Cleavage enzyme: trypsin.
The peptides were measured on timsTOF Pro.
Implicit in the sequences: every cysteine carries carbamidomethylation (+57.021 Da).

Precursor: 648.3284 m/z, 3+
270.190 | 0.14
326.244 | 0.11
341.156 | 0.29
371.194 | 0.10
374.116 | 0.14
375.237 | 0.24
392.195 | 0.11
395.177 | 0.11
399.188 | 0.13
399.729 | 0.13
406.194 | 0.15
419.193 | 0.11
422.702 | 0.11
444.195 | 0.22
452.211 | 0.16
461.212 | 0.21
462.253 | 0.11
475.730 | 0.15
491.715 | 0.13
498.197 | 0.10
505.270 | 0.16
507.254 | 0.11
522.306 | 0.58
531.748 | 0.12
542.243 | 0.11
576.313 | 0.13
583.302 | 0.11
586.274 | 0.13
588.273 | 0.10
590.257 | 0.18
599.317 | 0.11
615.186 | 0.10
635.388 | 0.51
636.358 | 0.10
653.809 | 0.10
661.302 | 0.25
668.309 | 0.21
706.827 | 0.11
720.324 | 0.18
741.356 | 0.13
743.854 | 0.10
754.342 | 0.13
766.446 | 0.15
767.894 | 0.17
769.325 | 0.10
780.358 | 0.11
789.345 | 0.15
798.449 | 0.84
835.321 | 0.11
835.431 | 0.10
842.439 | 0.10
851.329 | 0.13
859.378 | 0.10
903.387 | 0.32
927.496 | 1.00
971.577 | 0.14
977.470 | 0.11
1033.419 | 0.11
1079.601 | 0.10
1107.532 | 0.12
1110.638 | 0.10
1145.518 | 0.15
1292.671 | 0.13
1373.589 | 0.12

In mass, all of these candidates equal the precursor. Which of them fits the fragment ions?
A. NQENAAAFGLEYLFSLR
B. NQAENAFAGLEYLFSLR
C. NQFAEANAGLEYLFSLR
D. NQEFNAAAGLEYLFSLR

Option C: NQFAEANAGLEYLFSLR. b and y ion matches: 8 for A, 8 for B, 11 for C and 8 for D.

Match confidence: high, 99%
Identified fragments: 270.19: y2-H2O | 371.19: int(AGLE) | 375.24: y3 | 399.73: y6²⁺ | 406.19: int(LEY) | 419.19: int(FAEA) | 444.20: b4-NH3 | 461.21: b4 | 505.27: y4-NH3 | 522.31: y4 | 576.31: y10-NH3²⁺ | 590.26: b5 | 635.39: y5 | 661.30: b6 | 798.45: y6 | 903.39: b9 | 927.50: y7 | 1079.60: y9-H2O | 1145.52: b11